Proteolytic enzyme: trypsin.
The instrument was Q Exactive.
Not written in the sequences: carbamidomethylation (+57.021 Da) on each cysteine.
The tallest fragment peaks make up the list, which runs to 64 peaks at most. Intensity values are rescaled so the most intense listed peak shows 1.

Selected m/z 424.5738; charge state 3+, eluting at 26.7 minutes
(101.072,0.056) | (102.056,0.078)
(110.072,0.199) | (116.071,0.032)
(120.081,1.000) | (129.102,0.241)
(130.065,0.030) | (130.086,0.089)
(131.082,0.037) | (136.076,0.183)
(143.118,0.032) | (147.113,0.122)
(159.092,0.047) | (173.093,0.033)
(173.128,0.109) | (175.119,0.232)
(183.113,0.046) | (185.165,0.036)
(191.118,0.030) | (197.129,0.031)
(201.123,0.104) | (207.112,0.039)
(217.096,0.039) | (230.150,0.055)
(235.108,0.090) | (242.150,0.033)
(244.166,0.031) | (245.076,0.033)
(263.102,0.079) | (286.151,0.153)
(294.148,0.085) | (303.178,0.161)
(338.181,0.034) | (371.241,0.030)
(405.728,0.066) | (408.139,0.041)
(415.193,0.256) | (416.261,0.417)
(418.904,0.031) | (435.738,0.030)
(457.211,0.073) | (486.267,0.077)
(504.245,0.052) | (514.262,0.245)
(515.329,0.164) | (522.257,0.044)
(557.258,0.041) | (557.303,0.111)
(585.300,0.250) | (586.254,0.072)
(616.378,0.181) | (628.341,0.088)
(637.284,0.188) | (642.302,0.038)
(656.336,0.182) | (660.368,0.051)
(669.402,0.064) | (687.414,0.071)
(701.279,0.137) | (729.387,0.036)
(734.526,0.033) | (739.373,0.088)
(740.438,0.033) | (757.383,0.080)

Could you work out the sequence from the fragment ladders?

Precursor m/z 424.5738 at 3+ works out to 1270.700 Da neutral mass.

Start at 19.018 (water plus a proton) and follow the y series from the C-terminus:
y1 175.119: +156.101 = R
y2 303.178: +128.059 = Q
y3 416.261: +113.083 = L/I
y4 515.329: +99.068 = V
y5 616.378: +101.049 = T
y6 687.414: +71.036 = A
Interval from the last y ion to the full peptide (MH+): 584.29 = a gap, left open

We read the b series from the N-terminus, starting from a proton (1.007):
b2 286.151: +285.144 = a gap that fits E + R, or V + W (order open)
b3 415.193: +129.042 = E
b4 514.262: +99.069 = V
b5 585.300: +71.038 = A
b6 656.336: +71.036 = A
b7 757.383: +101.047 = T

Sequence with mass gaps: <gap 285.144>EVAATVLQR. Each L may be isoleucine.

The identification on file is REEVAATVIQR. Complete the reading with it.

285.144 Da is RE, whose residues add up to 285.144.
Whole peptide: calculated 1270.699 Da, measured 1270.700.

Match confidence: almost certain
Peak assignments: immonium Q 101.07, immonium E 102.06, y1 175.12, internal-VAA 242.15, b2 286.15, y2 303.18, b3 415.19, y3 416.26, a4 486.27, b4 514.26, y4 515.33, a5 557.30, b5 585.30, y5 616.38, a6 628.34, b6 656.34, y6-H2O 669.40, y6 687.41, a7 729.39, b7-H2O 739.37, y7-H2O 740.44, b7 757.38